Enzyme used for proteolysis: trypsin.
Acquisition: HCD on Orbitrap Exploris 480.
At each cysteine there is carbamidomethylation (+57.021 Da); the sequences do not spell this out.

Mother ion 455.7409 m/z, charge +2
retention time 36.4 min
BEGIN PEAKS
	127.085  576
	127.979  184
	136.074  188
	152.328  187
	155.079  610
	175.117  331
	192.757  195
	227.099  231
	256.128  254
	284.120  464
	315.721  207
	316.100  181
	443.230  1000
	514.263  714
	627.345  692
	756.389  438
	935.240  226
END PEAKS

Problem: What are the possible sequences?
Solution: GPELAPNGR (prob. 0.99)

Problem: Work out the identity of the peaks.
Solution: 175.12 y1; 443.23 y4; 514.26 y5; 627.35 y6; 756.39 y7; 155.08 b2; 284.12 b3; 127.09 a2; 256.13 a3; 227.10 int PE

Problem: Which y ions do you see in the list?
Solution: y1, y4, y5, y6 and y7.

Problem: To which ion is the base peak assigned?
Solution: Peak at m/z 443.230, assigned y4: the last 4 residues (PNGR), charge 1+.